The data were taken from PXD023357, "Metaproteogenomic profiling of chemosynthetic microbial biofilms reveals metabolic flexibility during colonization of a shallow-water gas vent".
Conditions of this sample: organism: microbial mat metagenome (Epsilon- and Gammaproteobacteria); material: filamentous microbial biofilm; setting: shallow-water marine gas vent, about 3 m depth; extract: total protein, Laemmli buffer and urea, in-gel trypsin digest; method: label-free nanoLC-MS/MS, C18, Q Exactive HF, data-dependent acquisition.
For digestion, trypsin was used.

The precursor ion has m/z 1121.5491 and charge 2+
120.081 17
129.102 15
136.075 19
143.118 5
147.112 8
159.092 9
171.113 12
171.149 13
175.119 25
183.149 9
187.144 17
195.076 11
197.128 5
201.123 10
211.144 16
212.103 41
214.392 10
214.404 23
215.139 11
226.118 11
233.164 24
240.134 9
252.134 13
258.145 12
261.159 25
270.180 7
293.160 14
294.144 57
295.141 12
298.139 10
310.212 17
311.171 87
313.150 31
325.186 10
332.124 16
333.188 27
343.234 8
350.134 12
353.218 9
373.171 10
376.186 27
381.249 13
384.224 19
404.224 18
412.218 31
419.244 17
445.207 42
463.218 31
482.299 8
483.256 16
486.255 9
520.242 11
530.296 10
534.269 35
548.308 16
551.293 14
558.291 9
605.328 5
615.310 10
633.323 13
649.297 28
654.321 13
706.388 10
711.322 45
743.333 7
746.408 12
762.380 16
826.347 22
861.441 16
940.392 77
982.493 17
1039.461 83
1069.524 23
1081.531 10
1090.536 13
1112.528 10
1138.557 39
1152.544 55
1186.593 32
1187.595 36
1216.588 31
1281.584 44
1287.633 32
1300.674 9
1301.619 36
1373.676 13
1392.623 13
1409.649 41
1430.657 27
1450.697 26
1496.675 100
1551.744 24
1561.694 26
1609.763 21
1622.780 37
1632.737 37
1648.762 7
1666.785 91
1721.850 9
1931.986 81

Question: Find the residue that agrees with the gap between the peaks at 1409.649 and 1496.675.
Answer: With a residue mass of 87.032, serine (S) matches the gap of 87.026.

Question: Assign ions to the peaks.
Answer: 175.12 [y1]; 333.19 [y3]; 940.39 [y8]; 1039.46 [y9]; 1152.54 [y10]; 1281.58 [y11]; 1409.65 [y12]; 1496.68 [y13]; 1609.76 [y14]; 1666.79 [y15]; 261.16 [b2]; 376.19 [b3]; 463.22 [b4]; 633.32 [b6]; 746.41 [b7]; 1090.54 [b10]; 1392.62 [y12-NH3]; 445.21 [b4-H2O]; 558.29 [b5-H2O]; 615.31 [b6-H2O]; 1186.59 [b11-NH3]; 233.16 [a2]; 605.33 [a6]; 1112.53 [parent-H2O++]; 240.13 [internal SIG-H2O]; 258.15 [internal SIG]; 332.12 [internal FDS-H2O]; 350.13 [internal FDS]; 373.17 [internal DSIG]; 120.08 [imm. F]; 1187.60 [b11-NH3 13C]

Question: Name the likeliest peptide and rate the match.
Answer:
* LFDSIGLSQEIVQDCFNGTR: 99%